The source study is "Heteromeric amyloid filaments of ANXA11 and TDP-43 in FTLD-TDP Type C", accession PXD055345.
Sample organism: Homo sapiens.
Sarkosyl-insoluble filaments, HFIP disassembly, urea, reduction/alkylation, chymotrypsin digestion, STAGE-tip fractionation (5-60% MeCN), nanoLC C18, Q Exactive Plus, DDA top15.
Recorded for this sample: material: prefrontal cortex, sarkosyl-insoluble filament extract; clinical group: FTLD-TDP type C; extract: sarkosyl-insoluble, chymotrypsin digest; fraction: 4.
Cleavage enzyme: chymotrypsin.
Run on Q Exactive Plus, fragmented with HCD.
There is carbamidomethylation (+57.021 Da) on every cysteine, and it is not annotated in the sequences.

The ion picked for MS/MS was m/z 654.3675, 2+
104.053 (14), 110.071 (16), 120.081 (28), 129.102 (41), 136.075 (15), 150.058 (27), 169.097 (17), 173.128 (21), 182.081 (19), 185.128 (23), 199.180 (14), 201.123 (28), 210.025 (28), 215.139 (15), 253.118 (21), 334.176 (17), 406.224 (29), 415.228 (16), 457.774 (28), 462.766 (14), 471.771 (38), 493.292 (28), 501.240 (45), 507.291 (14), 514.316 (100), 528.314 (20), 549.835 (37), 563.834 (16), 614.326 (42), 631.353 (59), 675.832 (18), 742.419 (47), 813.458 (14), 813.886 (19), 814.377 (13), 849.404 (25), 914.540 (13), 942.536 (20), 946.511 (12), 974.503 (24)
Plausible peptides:
- RQTDLKSLIAY 0.99
Molecular formula: C58H98N16O18
Calculated mass: 1306.7245 Da
Species: Homo sapiens
Matched peaks: 136.075 -> Y immonium, 182.081 -> y1, 253.118 -> y2, 406.224 -> b7-H2O^2, 415.228 -> b7^2, 462.766 -> b8-H2O^2, 471.771 -> b8^2, 501.240 -> b4, 528.314 -> b9^2, 563.834 -> b10^2, 614.326 -> b5, 742.419 -> b6, 914.540 -> a8, 942.536 -> b8